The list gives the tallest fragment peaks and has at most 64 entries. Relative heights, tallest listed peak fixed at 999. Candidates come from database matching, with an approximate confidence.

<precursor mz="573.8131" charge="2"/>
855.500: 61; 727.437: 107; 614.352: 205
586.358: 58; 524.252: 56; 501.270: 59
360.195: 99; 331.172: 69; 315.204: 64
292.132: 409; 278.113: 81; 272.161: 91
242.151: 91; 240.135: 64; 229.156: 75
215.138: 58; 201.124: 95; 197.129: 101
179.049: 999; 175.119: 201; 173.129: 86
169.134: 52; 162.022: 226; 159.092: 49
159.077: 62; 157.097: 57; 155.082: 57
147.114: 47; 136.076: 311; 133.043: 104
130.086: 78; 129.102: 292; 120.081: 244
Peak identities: 179.05: y1+ | 292.13: y2+ | 501.27: b5+ | 614.35: b6+ | 727.44: b7+ | 855.50: b8+ | 586.36: a6+ | 133.04: C(cam) immonium
Assignment: KAATEILQLC(+57.02)
Reliability: 0.99
Modified residues: carbamidomethylation on C10 | Elemental formula: C49H87N13O16S | Matched intensity: 43% | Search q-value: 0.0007 | Precursor neutral mass: 1145.612 Da | Specificity: one end was not made by the enzyme

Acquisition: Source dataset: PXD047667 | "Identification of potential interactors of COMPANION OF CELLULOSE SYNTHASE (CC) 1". This sample is of Arabidopsis thaliana origin. Conditions of this sample: material: seedlings; time: 10 days growth; medium: liquid half-strength Murashige and Skoog with 1% sucrose; extract: microsomal fraction, anti-GFP immunoprecipitation. The digest was prepared with trypsin. Instrument used: Q Exactive HF. Fragmentation used: HCD.